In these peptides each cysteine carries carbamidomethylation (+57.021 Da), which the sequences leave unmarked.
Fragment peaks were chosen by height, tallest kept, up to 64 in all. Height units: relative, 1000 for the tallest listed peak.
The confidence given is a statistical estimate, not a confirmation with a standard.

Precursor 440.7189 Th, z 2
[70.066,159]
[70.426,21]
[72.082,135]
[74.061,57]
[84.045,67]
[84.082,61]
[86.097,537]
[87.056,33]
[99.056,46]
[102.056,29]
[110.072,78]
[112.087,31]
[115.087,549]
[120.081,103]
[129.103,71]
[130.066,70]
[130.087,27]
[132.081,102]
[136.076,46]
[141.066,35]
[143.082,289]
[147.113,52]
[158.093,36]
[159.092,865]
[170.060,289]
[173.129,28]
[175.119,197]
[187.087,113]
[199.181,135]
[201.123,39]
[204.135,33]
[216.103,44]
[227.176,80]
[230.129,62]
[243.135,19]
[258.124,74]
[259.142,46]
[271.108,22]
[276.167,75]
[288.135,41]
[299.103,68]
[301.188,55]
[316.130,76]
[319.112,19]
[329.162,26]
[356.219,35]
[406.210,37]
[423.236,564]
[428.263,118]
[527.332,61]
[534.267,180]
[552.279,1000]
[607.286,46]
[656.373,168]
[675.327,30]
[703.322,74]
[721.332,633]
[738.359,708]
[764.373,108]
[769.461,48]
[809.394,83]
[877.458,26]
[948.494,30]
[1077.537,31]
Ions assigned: 175.119 [y1]; 276.167 [y2]; 423.236 [y3]; 552.279 [y4]; 738.359 [y5]; 809.394 [y6]; 143.082 [b2]; 329.162 [b3]; 158.093 [y1-NH3]; 259.142 [y2-NH3]; 406.210 [y3-NH3]; 534.267 [y4-H2O]; 721.332 [y5-NH3]; 115.087 [a2]; 230.129 [internal AW-CO]; 258.124 [internal AW]; 288.135 [internal WE-CO]; 316.130 [internal WE]; 74.061 [imm T]; 84.045 [imm E-H2O]; 102.056 [imm E]; 112.087 [imm R-NH3]; 120.081 [imm F]; 159.092 [imm W]
Assignment: AAWEFTR (99%)
Formula: C41H57N11O11
Theoretical neutral mass: 879.4239 Da
Backbone bonds with an ion: 6 of 6

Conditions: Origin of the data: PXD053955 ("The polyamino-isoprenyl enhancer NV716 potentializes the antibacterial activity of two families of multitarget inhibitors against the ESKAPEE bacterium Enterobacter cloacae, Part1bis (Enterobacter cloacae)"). Sampled organism(s): Enterobacter cloacae. Sample details: strain: ATCC 23355; material: cell lysate; extract: streptavidin enrichment of click-labelled proteins. Enzyme used for proteolysis: trypsin. MS used: Q Exactive Plus. Note that fragments of known charge are reported as if singly charged.